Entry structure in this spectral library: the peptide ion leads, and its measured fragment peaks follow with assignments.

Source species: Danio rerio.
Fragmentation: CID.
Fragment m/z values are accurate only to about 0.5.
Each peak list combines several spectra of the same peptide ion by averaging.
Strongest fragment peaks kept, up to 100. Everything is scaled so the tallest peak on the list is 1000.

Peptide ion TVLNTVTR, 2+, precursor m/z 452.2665
173.00  245 "a(2)"
174.80  30
201.00  260 "b(2)"
269.00  40
276.00  45 "y(2)"
314.20  65 "b(3)"
343.20  95 "y(6)-H2O^2+"
352.00  65
367.00  35
375.20  75 "y(3)"
401.60  50 "y(7)^2+"
428.20  40 "b(4)"
430.60  35
443.20  370 "precursor-H2O^2+"
447.20  75
476.20  65 "y(4)"
497.00  100
530.20  30
569.00  45
590.40  195 "y(5)"
592.80  40
610.20  40
703.40  1000 "y(6)"
705.40  90
Confidence: 0.99

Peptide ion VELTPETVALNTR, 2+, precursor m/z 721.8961
228.80  99 "b(2)"
390.20  199 "y(3)"
425.40  135 "b(4)-H2O"
443.20  172 "b(4)"
491.80  79 "y(9)-H2O^2+"
500.80  204 "y(9)^2+"
503.20  147 "y(4)"
551.20  77 "y(10)^2+"
574.20  276 "y(5)"
598.80  76 "y(11)-H2O^2+"
608.00  128 "y(11)^2+"
669.20  58 "b(6)"
705.40  69
713.40  723
774.60  86 "y(7)"
851.40  90 "b(8)-H2O"
869.40  122 "b(8)"
1000.60  1000 "y(9)"
1002.40  188
1053.60  76 "b(10)"
1101.60  128 "y(10)"
1215.80  114
Confidence: 0.99